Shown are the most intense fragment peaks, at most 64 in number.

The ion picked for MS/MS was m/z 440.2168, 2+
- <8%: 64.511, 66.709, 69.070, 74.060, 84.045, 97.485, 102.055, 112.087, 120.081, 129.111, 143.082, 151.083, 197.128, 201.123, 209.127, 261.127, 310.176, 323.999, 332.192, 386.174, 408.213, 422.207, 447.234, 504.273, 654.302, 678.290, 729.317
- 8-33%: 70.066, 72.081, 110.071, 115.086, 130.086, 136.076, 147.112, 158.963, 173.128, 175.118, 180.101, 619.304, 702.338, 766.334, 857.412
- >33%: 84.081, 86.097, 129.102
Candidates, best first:
#1 IM(ox)DTAGQK (confidence 0.99)
Modified residues: oxidation on M2 | Calculated mass: 878.4168 Da | Precursor mass error: +2.6 ppm | Share of listed intensity explained: 56% | Bonds covered: 5 of 7 | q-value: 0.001 | Observed mass: 878.419 Da | Order taken from the database: T4-A5, G6-Q7
Fragment ions:
147.112 → y1
332.192 → y3
504.273 → y5
619.304 → y6
766.334 → y7
261.127 → b2
129.102 → y1-H2O
130.086 → y1-NH3
702.338 → y7-CH4SO
197.128 → b2-CH4SO
408.213 → precursor-CH4SO(2+)
74.060 → imm T
84.045 → imm Q-NH3
84.081 → imm K-NH3
86.097 → imm L/I

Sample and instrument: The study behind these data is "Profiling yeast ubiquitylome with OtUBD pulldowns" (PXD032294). Organism: Saccharomyces cerevisiae. Experimental condition: material: whole cell lysate, affinity pulldown eluate; medium: YPD; time: mid-exponential phase. Cleaved with trypsin. Which instrument? Q Exactive.